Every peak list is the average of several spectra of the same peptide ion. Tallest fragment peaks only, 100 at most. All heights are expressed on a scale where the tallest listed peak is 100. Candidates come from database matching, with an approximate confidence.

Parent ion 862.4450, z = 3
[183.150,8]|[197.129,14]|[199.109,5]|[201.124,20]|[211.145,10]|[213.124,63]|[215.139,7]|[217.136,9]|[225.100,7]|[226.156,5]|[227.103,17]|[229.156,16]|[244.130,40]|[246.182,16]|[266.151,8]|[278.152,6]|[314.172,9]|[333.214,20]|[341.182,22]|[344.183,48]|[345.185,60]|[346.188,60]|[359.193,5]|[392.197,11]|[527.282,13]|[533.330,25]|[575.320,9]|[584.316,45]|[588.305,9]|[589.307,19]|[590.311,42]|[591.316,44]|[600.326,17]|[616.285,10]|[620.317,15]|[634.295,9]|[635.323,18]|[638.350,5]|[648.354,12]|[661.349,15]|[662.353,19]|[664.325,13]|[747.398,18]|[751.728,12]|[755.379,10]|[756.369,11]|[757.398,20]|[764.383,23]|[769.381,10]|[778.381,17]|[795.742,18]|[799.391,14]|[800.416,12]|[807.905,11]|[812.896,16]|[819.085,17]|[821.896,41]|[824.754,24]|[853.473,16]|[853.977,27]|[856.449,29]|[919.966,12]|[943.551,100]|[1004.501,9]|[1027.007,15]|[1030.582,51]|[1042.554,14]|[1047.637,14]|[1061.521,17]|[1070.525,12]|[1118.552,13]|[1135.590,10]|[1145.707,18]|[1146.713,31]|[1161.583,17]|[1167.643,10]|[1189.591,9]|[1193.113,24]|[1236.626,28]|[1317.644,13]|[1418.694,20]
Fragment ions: 197.13 is internal-PV, 201.12 is b2, 215.14 is y4-NH3^2, 225.10 is internal-HS, 229.16 is y2-NH3, 246.18 is y2, 314.17 is internal-VVD, 333.21 is y3, 533.33 is y5, 575.32 is y11-H2O^2, 584.32 is y11^2, 648.35 is y6, 757.40 is y21^3, 769.38 is b14-H2O^2, 778.38 is b14^2, 795.74 is y22^3, 812.90 is b15-H2O^2, 821.90 is b15^2, 824.75 is y23^3, 856.45 is prec-H2O^3, 919.97 is b17^2, 943.55 is y9, 1027.01 is b19^2, 1030.58 is y10, 1061.52 is b20-H2O^2, 1070.53 is b20^2, 1118.55 is b21-NH3^2, 1135.59 is y21^2, 1161.58 is b22-H2O^2, 1167.64 is y11, 1189.59 is b11, 1193.11 is y22^2, 1236.63 is y23^2, 1317.64 is b12, 1418.69 is b13
Proposed peptide: ISN(+0.98)GEGVERVFQTHSPVVDSISVK, very strong
Protein's organism: Escherichia coli
Order taken from the database: G4-F11, P16-V17, V23-K24

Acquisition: The sample material stems from Escherichia coli. Fragmentation used: HCD.